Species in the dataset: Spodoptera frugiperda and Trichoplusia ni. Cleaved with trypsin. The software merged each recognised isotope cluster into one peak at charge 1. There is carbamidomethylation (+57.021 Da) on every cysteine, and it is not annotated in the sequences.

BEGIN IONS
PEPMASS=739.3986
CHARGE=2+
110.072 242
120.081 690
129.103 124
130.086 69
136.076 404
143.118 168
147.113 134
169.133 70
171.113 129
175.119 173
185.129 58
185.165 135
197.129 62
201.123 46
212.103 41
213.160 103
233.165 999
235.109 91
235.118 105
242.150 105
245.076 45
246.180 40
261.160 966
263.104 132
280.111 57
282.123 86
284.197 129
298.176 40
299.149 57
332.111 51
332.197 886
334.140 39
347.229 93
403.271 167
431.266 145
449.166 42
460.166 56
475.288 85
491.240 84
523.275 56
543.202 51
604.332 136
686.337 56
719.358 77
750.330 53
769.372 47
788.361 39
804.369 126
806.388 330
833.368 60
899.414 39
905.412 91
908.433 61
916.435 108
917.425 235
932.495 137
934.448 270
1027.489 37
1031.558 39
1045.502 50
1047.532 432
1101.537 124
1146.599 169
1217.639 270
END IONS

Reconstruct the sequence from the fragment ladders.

The precursor has m/z 739.3986 and charge 2+, which gives a neutral mass of 1476.783 Da.

y ladder, starting at 19.018 for water plus a proton, read from the C-terminus:
y1 147.113: +128.095 = K
y2 246.180: +99.067 = V
y3 347.229: +101.049 = T
y4 475.288: +128.059 = Q
y5 604.332: +129.044 = E
y6 719.358: +115.026 = D
y7 806.388: +87.030 = S
y8 934.448: +128.060 = Q
y9 1047.532: +113.084 = L/I
y10 1146.599: +99.067 = V
y11 1217.639: +71.040 = A
Interval from the last y ion to the full peptide (MH+): 260.15 = a gap that may be F + L/I (this step gives no order)

b ladder from the N-terminus, baseline proton = 1.007:
b2 261.160: +260.153 = a gap that may be F + L/I (this step gives no order)
b3 332.197: +71.037 = A
b4 431.266: +99.069 = V

Partial sequence: <260.153>AVLQSDEQTVK. L stands for leucine or isoleucine, which have the same mass.

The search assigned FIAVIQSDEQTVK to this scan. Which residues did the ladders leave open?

260.153 = FI (calculated 260.152)
Peptide mass: 1476.782 Da (calculated).

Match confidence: firm, 99%
Peak annotations:
y1 147.113
y2 246.180
y3 347.229
y4 475.288
y5 604.332
y6 719.358
y7 806.388
y8 934.448
y9 1047.532
y10 1146.599
y11 1217.639
b2 261.160
b3 332.197
b4 431.266
y1-H2O 129.103
y1-NH3 130.086
y8-H2O 916.435
y8-NH3 917.425
a2 233.165
a4 403.271
int. AV-CO 143.118
int. AV 171.113
int. IA 185.129
int. VI-CO 185.165
int. TV 201.123
int. VI 213.160
int. IQ 242.150
int. DE 245.076
int. IAV 284.197
int. SDE 332.111
int. QSDE 460.166
imm. F 120.081